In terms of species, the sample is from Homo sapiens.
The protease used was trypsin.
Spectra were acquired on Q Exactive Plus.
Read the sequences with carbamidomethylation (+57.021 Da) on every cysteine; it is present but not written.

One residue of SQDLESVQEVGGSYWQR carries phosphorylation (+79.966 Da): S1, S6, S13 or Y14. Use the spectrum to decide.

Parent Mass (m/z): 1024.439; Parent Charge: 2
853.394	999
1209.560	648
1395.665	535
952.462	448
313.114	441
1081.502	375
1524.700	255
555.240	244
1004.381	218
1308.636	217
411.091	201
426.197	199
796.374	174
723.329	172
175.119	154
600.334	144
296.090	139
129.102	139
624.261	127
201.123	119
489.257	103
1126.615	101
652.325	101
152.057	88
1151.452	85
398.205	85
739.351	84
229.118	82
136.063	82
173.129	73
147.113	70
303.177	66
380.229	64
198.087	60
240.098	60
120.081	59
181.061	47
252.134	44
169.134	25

The signal assigned to b3 at 411.091, y12 at 1395.665 and y13 at 1524.700 is compatible with S1 and not with S6. The site that agrees with y7 at 853.394, y10 at 1209.560 and y12 at 1395.665 is S1 and not S13. S1 accounts for y7 at 853.394, y10 at 1209.560 and y12 at 1395.665, which Y14 cannot do. The answer is S1, corresponding to S[+79.9663]QDLESVQEVGGSYWQR.

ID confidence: 0.99
Fragment ions: 175.12 is y1; 198.09 is b2-H3PO4; 201.12 is internal DL-CO; 229.12 is internal DL; 303.18 is y2; 313.11 is b3-H3PO4; 411.09 is b3; 426.20 is b4-H3PO4; 489.26 is y3; 555.24 is b5-H3PO4; 652.33 is y4; 739.35 is y5; 796.37 is y6; 853.39 is y7; 952.46 is y8; 1081.50 is y9; 1209.56 is y10; 1308.64 is y11; 1395.67 is y12; 1524.70 is y13